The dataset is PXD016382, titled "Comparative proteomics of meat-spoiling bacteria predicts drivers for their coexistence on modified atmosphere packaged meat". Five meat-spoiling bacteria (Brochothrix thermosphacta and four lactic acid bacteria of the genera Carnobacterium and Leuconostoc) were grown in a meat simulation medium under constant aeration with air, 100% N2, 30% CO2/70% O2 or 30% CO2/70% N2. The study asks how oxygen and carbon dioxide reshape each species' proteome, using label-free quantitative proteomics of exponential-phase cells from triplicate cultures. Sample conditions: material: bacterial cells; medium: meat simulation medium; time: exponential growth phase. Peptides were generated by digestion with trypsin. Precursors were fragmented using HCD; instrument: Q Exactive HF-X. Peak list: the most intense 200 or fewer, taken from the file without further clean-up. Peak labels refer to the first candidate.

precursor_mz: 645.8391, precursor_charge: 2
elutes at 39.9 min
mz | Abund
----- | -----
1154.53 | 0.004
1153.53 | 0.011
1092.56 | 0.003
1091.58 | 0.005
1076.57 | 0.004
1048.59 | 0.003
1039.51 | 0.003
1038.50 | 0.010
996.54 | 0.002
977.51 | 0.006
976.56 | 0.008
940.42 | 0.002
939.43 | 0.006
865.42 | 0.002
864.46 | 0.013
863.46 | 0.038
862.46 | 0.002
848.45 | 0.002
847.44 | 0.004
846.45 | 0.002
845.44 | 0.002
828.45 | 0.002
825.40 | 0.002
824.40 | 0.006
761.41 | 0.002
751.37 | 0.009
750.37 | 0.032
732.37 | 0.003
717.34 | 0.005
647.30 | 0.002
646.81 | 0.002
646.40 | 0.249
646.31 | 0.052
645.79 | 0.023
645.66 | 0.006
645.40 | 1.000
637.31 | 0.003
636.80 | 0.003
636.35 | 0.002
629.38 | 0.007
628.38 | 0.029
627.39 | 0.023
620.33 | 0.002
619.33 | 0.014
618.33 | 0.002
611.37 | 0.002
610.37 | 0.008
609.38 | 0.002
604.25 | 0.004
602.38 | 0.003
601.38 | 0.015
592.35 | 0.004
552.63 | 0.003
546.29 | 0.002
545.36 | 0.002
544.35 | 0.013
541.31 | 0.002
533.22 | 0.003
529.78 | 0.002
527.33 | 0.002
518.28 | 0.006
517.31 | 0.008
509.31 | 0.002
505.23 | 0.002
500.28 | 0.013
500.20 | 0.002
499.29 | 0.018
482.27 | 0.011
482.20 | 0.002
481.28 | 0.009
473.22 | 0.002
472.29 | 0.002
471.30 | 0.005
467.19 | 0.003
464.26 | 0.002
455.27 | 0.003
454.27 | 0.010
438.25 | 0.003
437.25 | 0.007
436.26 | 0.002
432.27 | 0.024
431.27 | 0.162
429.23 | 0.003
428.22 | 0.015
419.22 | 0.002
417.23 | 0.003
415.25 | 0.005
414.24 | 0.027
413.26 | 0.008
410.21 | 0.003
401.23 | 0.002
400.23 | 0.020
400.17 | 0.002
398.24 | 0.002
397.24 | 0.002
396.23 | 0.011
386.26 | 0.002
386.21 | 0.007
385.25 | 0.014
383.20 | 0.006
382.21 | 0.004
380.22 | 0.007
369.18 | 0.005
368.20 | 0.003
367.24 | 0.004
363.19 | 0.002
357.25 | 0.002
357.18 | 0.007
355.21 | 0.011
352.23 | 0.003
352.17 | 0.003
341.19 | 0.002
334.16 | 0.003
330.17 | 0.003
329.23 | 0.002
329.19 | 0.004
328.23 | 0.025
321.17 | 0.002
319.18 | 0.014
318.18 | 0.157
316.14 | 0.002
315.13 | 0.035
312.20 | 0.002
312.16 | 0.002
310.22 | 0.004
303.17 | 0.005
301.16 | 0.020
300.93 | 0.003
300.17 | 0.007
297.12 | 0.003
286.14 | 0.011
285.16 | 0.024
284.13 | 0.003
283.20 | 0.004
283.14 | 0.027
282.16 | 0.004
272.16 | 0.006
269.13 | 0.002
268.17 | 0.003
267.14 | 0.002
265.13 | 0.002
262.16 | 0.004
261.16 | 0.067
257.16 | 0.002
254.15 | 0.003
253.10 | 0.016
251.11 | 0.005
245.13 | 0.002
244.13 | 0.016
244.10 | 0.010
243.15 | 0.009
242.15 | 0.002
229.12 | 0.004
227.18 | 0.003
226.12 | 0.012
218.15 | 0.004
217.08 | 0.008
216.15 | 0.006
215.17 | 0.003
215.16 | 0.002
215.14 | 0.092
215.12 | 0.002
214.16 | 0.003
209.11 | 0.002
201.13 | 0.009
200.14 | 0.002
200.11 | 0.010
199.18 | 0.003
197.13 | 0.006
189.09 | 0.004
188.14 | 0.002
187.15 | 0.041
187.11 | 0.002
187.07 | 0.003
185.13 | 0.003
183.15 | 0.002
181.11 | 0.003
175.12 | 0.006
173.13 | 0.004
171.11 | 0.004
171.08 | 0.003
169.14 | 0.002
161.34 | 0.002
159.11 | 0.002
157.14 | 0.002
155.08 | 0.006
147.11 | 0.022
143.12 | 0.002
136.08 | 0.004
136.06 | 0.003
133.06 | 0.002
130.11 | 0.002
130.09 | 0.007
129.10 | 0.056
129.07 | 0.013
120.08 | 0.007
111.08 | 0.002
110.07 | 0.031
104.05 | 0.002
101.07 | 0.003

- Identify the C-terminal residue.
  K (lysine).

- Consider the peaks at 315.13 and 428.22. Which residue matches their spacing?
  For a gap of 113.09, the match is leucine or isoleucine (L/I), with residue mass 113.08.

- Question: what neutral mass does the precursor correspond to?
  1289.664 Da = 2 × (m/z − 1.00728).

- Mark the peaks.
  147.11: y1; 218.15: y2; 355.21: y3; 518.28: y4; 619.33: y5; 750.37: y6; 863.46: y7; 546.29: y9^2+; 129.07: b2; 200.11: b3; 315.13: b4; 428.22: b5; 541.31: b6; 129.10: y1-H2O; 130.09: y1-NH3; 200.14: y2-H2O; 201.13: y2-NH3; 732.37: y6-H2O; 845.44: y7-H2O; 297.12: b4-H2O; 410.21: b5-H2O; 101.07: a2; 400.23: a5; 104.05: immonium M; 110.07: immonium H; 136.08: immonium Y; 111.08: immonium H isotope; 130.11: y1-H2O isotope; 316.14: b4 isotope; 401.23: a5 isotope; 429.23: b5 isotope; 620.33: y5 isotope; 751.37: y6 isotope; 864.46: y7 isotope

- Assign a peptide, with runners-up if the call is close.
  AGADIIMTYHAK
Confidence: 0.99

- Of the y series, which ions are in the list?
  y1, y2, y3, y4, y5, y6, y7 and y9.

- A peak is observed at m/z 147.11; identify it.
  The annotation at m/z 147.11 is y1, which stands for the last residue (K), charge 1+.

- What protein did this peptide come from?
  Delta-aminolevulinic acid dehydratase (hemB, A0A291KIZ4, Brochothrix thermosphacta), residues 310 to 321.

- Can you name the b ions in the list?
  b2, b3, b4, b5 and b6.